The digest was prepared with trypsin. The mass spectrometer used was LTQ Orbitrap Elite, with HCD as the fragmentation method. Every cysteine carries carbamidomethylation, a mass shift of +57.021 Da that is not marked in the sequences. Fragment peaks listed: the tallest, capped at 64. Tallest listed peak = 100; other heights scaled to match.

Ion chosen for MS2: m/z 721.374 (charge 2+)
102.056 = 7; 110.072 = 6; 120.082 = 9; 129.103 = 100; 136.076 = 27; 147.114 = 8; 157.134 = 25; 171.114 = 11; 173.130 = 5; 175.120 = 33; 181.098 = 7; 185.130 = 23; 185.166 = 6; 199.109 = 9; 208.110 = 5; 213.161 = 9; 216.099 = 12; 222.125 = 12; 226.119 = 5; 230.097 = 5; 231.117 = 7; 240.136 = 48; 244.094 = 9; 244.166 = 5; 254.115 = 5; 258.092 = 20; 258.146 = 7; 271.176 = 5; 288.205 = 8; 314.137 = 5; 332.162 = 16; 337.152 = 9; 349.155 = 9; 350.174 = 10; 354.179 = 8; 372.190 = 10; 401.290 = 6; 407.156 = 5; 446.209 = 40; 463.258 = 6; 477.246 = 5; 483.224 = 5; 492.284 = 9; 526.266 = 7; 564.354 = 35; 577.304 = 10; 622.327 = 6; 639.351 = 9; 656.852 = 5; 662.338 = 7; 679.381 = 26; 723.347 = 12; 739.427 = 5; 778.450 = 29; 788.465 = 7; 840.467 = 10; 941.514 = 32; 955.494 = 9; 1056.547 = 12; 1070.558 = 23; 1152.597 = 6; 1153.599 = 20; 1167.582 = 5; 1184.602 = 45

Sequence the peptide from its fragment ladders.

The neutral mass is 1440.733 Da for the 2+ precursor at m/z 721.374.

Starting from water plus a proton (19.018), the y series reads from the C-terminus:
y1 175.120: +156.102 = R
y2 288.205: +113.085 = L/I
y3 401.290: +113.085 = L/I
y4 564.354: +163.064 = Y
y5 679.381: +115.027 = D
y6 778.450: +99.069 = V
y7 941.514: +163.064 = Y
y8 1070.558: +129.044 = E
y9 1184.602: +114.044 = N
Gap between the last y ion and the whole peptide (MH+): 257.14 = possibly E + K, or R + T (order not shown)

b series, read from the N-terminus, beginning at a proton (1.007):
b2 258.146: +257.139 = possibly E + K, or R + T (order not shown)
b3 372.190: +114.044 = N

Putting the steps together: <gap 257.139>NEYVDYLLR. This is not a full sequence. Mass does not tell L from I, so L stands for either.

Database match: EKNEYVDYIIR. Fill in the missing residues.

EK weighs 257.138, for the gap of 257.139.
The whole peptide comes to 1440.725 Da, against 1440.733 measured.

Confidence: 99%
Interpreted peaks:
| m/z | ion |
|---|---|
| 102.056 | a1 |
| 136.076 | imm. Y |
| 175.120 | y1 |
| 216.099 | int. NE-CO |
| 240.136 | b2-H2O |
| 244.094 | int. NE |
| 258.146 | b2 |
| 271.176 | y2-NH3 |
| 288.205 | y2 |
| 354.179 | b3-H2O |
| 372.190 | b3 |
| 401.290 | y3 |
| 407.156 | int. NEY |
| 483.224 | b4-H2O |
| 564.354 | y4 |
| 656.852 | y10++ |
| 679.381 | y5 |
| 778.450 | y6 |
| 941.514 | y7 |
| 1070.558 | y8 |
| 1167.582 | y9-NH3 |
| 1184.602 | y9 |